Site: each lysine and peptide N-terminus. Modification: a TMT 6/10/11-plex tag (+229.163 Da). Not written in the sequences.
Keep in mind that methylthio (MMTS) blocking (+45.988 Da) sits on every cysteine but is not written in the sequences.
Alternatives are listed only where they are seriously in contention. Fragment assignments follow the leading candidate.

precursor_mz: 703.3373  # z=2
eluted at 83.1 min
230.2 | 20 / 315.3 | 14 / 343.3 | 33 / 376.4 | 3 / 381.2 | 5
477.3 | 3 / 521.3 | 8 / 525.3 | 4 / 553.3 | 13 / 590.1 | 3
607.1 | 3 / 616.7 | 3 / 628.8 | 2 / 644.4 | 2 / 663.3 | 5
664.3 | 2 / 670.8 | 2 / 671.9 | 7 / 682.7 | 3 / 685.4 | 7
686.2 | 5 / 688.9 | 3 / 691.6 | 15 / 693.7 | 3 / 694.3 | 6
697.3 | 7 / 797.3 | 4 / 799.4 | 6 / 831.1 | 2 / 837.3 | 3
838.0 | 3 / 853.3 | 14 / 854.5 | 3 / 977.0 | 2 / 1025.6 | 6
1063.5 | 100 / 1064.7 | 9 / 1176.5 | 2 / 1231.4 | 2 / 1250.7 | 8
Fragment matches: y3 (381.2), y7 (853.3), y9 (1063.5), b1 (343.3), b3 (553.3), b5 (799.4), b7 (1025.6), a1 (315.3), a3 (525.3), precursor-H2O 2+ (694.3), y7 M+1 (854.5)
Peptide: LPLPCPECGR
Certainty: 99%
Elemental formula: C56[13C]4H101N14[15N]O15S4 | Theoretical neutral mass: 1404.6589 Da | Error: +0.8 ppm | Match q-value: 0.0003 | Protein: DNA-binding protein REPIN1 (REPIN1, Q9BWE0)

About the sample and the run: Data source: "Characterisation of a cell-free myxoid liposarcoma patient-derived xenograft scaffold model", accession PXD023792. organism=Homo sapiens. Recorded for this sample: material: decellularised tumour scaffold; clinical group: myxoid liposarcoma. Protein cleavage by trypsin. Fragmentation was carried out by CID, with Orbitrap Fusion as the instrument. Fragment masses are of low resolution, good to about 0.5 m/z.